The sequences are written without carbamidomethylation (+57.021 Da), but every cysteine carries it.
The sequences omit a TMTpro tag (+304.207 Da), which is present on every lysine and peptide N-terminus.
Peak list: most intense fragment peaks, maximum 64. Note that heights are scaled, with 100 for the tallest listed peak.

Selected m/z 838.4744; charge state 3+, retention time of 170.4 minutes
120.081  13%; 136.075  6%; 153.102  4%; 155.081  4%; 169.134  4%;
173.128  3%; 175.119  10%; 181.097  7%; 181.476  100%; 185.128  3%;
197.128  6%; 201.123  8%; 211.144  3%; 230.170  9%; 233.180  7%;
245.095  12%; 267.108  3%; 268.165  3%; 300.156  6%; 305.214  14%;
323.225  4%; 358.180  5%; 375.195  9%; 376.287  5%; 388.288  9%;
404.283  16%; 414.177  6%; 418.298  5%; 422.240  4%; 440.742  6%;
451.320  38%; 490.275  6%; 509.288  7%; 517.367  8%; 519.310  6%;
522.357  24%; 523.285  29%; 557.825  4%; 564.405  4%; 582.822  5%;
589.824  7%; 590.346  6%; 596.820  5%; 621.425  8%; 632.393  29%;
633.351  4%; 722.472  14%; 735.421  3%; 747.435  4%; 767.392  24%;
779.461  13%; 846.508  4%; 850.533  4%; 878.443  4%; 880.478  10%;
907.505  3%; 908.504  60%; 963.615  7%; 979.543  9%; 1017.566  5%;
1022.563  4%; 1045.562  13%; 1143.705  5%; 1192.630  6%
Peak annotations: y1+ 451.320 | y2+ 522.357 | y3+ 621.425 | y4+ 722.472 | y5+ 850.533 | y6+ 963.615 | b1+ 404.283 | b2+ 517.367 | b3+ 632.393 | b4+ 779.461 | b5+ 908.504 | b6+ 1045.562 | b6++ 523.285 | b7+ 1192.630 | b7++ 596.820 | y8-CH4SO+ 1143.705 | a1+ 376.287 | a6+ 1017.566 | internal-TV-CO 173.128 | internal-TV 201.123 | internal-LP 211.144 | internal-PM[+15.9949] 245.095 | internal-EH 267.108 | internal-LPM[+15.9949] 358.180 | internal-FEH 414.177 | F immonium 120.081 | cleaved tag 305.214
Plausible peptides: {"VLDFEHFLPM[+15.9949]LQTVAK isolated at M+1": "90%"}
Bonds covered: 13 of 15
Neutral mass: 2512.401 Da (M+1 peak)
Residues the ladder does not order: L8-M10

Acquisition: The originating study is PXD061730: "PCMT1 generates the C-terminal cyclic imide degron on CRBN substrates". Species in the dataset: Homo sapiens and Mus musculus. The sample: run type: fraction series; material: hippocampus; tmt channels: wild type and Crbn knockout mice (4 each); fraction: 14. Protease for the digest: trypsin. Fragmentation was carried out by HCD, with Orbitrap Eclipse as the instrument.